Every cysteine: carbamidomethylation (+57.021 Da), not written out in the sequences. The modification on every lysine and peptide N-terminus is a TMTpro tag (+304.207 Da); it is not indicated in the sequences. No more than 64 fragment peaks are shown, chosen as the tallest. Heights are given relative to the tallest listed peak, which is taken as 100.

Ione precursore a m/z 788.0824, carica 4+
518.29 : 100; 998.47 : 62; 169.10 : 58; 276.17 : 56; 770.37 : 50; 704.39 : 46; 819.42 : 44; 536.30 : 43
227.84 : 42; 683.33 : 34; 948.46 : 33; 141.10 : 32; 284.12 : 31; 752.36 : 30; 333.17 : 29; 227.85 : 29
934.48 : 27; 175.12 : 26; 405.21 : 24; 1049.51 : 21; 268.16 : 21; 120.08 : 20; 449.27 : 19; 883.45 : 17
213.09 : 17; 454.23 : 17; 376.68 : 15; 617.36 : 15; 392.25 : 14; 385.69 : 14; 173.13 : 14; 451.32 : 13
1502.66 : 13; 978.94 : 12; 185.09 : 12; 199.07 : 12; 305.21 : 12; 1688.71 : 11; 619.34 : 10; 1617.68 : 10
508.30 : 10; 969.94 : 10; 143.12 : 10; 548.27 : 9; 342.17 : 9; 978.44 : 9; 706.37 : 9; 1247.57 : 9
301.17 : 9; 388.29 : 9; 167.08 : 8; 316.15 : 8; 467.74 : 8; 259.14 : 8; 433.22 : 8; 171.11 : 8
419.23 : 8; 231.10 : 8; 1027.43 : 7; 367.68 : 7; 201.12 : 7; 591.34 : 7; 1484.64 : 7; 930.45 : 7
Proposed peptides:
  SGSM(ox)SLDPAVADGS(ph)ES(ph)ETEDSVLETR | firm
Formula: C114[13C]7H200N30[15N]2O59P2S; Monoisotopic mass: 3148.3005 Da; Cleavages seen: 16 of 25; From protein: Ecotropic viral integration site 5 protein homolog (EVI5, O60447); Taxon: Homo sapiens; Observed mass: 3148.300 Da; Stretches of unproven order: P8-E17
Fragment matches: internal PA-CO = 141.10 | internal AV-CO = 143.12 | internal PA = 169.10 | internal AV = 171.11 | internal SL-CO = 173.13 | y1 = 175.12 | internal DP-CO = 185.09 | internal SL = 201.12 | internal DP = 213.09 | internal ET = 231.10 | y2-NH3 = 259.14 | internal PAV = 268.16 | y2 = 276.17 | internal DPA = 284.12 | cleaved tag = 305.21 | internal SLD = 316.15 | b1 = 392.25 | y3 = 405.21 | b2 = 449.27 | internal PAVAD = 454.23 | a3 = 508.30 | y4 = 518.29 | b3 = 536.30 | y5 = 617.36 | b4-CH4SO = 619.34 | b4 = 683.33 | y6 = 704.39 | b5-CH4SO = 706.37 | b5-H2O = 752.36 | b5 = 770.37 | y7 = 819.42 | b6 = 883.45 | y8-H2O = 930.45 | b7-CH4SO = 934.48 | y8 = 948.46 | b7 = 998.47 | y19-H3PO4^2 = 1027.43 | y9 = 1049.51 | y11-H3PO4 = 1247.57

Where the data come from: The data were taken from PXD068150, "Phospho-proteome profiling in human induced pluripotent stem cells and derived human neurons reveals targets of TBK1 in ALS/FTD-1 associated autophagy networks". The sample derives from Homo sapiens. The sample: method: TMTpro 18-plex, Orbitrap HCD MS2. The protease here was trypsin. For these spectra the fragmentation method was HCD.